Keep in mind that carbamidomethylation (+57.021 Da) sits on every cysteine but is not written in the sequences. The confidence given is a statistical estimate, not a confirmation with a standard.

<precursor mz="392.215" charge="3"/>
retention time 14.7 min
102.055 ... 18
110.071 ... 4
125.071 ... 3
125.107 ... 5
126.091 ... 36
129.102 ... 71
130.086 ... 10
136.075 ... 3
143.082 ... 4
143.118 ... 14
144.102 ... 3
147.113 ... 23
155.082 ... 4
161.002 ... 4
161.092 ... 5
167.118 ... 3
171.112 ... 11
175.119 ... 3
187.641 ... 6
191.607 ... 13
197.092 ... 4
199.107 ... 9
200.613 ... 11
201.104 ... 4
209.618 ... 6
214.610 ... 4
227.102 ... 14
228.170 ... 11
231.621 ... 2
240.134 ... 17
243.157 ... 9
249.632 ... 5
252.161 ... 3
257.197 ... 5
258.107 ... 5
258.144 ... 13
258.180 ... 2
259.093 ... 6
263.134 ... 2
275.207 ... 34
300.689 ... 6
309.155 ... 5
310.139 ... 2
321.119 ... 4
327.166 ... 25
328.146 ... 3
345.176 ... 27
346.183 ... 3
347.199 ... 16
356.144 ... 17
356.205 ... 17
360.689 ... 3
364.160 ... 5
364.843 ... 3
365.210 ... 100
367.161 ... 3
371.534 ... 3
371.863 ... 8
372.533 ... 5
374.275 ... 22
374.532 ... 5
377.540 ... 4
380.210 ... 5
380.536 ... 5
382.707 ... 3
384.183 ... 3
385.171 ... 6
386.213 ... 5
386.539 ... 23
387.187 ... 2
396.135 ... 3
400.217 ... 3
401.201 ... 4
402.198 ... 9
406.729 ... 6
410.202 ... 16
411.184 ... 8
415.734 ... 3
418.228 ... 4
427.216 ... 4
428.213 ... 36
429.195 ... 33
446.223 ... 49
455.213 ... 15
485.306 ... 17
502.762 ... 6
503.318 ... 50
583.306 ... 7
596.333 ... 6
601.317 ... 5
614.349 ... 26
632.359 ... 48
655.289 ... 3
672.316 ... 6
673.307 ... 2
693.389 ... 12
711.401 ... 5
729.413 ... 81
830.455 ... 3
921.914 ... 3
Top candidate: [Acetyl]-KSSTPEEVKK
ID confidence: high, 99%
Mods: acetylation on the N-terminus
Formula: C50H87N13O19
Bond coverage: 9 of 9
From protein: Cofilin-1 (CFL1, P23528)
Location: 22-31
Protein's organism: Homo sapiens
Observed mass: 1173.623 Da
Explained peaks:
mz,ion
102.06,imm. E
129.10,y(1)-H2O
130.09,y(1)-NH3
143.12,a(1)
147.11,y(1)
171.11,b(1)
187.64,y(3)++
199.11,int TP
214.61,b(4)-H2O++
227.10,int PE
228.17,int VK
240.13,b(2)-H2O
243.16,y(4)-H2O++
252.16,y(4)++
257.20,y(2)-H2O
258.14,b(2)
258.18,y(2)-NH3
259.09,int EE
263.13,b(5)-H2O++
275.21,y(2)
327.17,b(3)-H2O
328.15,b(3)-NH3
345.18,b(3)
356.14,int PEE
356.21,y(6)-H2O++
365.21,y(6)++
374.28,y(3)
386.21,p-H2O+++
386.54,p-NH3+++
406.73,y(7)-H2O++
415.73,y(7)++
418.23,a(4)
428.21,b(4)-H2O
429.20,b(4)-NH3
446.22,b(4)
455.21,int PEEV
485.31,y(4)-H2O
502.76,y(9)++
503.32,y(4)
583.31,int PEEVK
614.35,y(5)-H2O
632.36,y(5)
655.29,b(6)-NH3
672.32,b(6)
711.40,y(6)-H2O
729.41,y(6)
830.46,y(7)

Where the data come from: Sampled organism(s): Homo sapiens. Enzymatic digestion was performed using trypsin. Fragmentation was done with HCD.